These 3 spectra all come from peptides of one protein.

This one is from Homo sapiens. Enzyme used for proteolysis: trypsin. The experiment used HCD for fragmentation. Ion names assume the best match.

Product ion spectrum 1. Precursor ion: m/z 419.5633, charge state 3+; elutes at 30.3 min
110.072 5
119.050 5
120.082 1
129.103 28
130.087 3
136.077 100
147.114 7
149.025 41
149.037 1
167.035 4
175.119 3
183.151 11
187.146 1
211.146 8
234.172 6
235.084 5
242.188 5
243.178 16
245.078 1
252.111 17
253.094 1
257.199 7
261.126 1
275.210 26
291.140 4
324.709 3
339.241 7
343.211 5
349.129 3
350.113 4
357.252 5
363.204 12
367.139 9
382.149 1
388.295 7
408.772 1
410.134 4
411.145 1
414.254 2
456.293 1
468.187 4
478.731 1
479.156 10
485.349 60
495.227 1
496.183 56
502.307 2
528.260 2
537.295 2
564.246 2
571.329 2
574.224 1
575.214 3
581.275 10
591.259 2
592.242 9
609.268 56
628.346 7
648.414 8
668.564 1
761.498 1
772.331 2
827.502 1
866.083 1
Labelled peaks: {"y1": 147.114, "y2": 275.210, "y3": 388.295, "y4": 485.349, "y4(2+)": 243.178, "y5": 648.414, "y5(2+)": 324.709, "y6": 761.498, "b2": 252.111, "b3": 367.139, "b4": 496.183, "b5": 609.268, "b6": 772.331, "y1-18": 129.103, "y1-17": 130.087, "y2-18": 257.199, "b2-17": 235.084, "b3-18": 349.129, "b3-17": 350.113, "b4-17": 479.156, "b5-18": 591.259, "b5-17": 592.242, "a4": 468.187, "a5": 581.275, "int PI-28": 183.151, "int PI": 211.146, "int IK": 242.188, "int DE": 245.078, "int HD": 253.094, "int YP": 261.126, "int PIK": 339.241, "int HDEI": 495.227, "int YPIK": 502.307, "imm. H": 110.072, "imm. Y": 136.077}
Ranked matches:
* NHDEIYPIKK (confidence 0.99)

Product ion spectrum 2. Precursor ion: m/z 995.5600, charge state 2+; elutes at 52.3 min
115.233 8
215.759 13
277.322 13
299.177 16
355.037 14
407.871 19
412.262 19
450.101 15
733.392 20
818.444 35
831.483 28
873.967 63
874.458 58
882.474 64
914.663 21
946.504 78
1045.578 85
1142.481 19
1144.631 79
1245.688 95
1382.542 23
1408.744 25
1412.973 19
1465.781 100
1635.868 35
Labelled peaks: {"y7": 831.483, "y8": 946.504, "y9": 1045.578, "y10": 1144.631, "y11": 1245.688, "y12": 1408.744, "y13": 1465.781, "y13(2+)": 733.392, "y15": 1635.868, "y15(2+)": 818.444, "y16(2+)": 882.474, "b4": 412.262, "y16-17(2+)": 873.967}
Ranked matches:
* LLQGLGYTVVDEKNLTAR (confidence 0.99)

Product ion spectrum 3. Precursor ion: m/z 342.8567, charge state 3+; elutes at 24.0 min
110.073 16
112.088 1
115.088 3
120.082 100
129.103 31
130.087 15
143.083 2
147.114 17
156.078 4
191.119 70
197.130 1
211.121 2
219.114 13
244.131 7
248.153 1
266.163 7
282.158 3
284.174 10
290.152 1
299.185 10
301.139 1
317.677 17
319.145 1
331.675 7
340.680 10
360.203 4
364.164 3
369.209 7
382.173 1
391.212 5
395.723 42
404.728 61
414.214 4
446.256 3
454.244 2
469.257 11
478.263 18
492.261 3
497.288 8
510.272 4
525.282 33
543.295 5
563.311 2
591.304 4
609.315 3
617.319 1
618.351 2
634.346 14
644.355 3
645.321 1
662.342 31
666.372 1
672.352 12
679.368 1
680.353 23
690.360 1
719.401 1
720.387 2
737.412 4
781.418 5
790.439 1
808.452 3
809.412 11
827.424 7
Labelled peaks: {"y1": 147.114, "y2": 284.174, "y4": 510.272, "y5": 666.372, "y6": 737.412, "y6(2+)": 369.209, "y7": 808.452, "y7(2+)": 404.728, "y8(2+)": 478.263, "b2": 219.114, "b3": 290.152, "y1-18": 129.103, "y1-17": 130.087, "y2-18": 266.163, "y4-18": 492.261, "y6-18": 719.401, "y6-17": 720.387, "y6-18(2+)": 360.203, "y7-18": 790.439, "y7-18(2+)": 395.723, "y8-18(2+)": 469.257, "a2": 191.119, "int AA-28": 115.088, "int AA": 143.083, "int AAR": 299.185, "int PEH": 364.164, "int FAAR": 446.256, "int ARPE": 454.244, "imm. H": 110.073, "imm. R-17": 112.088, "imm. F": 120.082}
Ranked matches:
* AFAARPEHK (confidence 0.99)

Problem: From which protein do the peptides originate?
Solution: Caspase-5 (CASP5, P51878).

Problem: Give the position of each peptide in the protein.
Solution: NHDEIYPIKK (178-187), LLQGLGYTVVDEKNLTAR (222-239), AFAARPEHK (247-255).

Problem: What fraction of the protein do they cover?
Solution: Covered residues: 37/434 (9%).